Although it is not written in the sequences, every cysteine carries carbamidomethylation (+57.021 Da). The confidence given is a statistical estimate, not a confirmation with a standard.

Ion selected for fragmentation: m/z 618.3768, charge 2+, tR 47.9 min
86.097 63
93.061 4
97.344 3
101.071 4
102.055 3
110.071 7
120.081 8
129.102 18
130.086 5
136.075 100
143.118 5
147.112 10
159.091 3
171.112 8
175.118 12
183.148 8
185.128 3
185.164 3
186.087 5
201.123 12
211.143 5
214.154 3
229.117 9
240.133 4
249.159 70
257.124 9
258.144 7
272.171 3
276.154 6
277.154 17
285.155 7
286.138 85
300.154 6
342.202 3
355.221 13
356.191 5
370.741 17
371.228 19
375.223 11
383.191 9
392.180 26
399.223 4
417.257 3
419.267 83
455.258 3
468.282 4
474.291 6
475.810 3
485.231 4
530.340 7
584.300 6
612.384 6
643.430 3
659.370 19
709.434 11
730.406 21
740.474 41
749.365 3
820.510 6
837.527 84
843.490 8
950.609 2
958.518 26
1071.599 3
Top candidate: LGDLPPILNRK
Confidence in the match: very high
Modified residues: none; Monoisotopic mass: 1234.7398 Da; Precursor error: -0.6 ppm; Matched intensity: 52%; Cleavages seen: 7 of 10; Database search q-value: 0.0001; Order not shown by the fragments: L1-G2, P6-I7, N9-R10
Peak annotations:
  147.112 y1
  417.257 y3
  530.340 y4
  740.474 y6
  370.741 y6++
  837.527 y7
  419.267 y7++
  950.609 y8
  475.810 y8++
  171.112 b2
  286.138 b3
  399.223 b4
  129.102 y1-H2O
  130.086 y1-NH3
  143.118 a2
  258.144 a3
  371.228 a4
  183.148 internal LP-CO
  201.123 internal DL-CO
  211.143 internal LP
  229.117 internal DL
  383.191 internal GDLP
  86.097 Imm-L/I
Probable co-eluting peptide: YLDLAGQVVEK (2+), giving y2 276.154, b2 277.154, y3 375.223, b3 392.180, y4 474.291, y6 659.370, y7 730.406, y8 843.490, y9 958.518, y10 1071.599

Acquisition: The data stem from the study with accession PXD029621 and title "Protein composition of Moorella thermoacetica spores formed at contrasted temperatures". The sample derives from Moorella thermoacetica ATCC 39073. Recorded for this sample: strain: ATCC 39073; material: spores; treatment: sporulation at 55 °C; medium: meat liver agar; extract: total spore protein extract. Enzyme used for proteolysis: trypsin. Run on Exactive Plus, fragmented with HCD.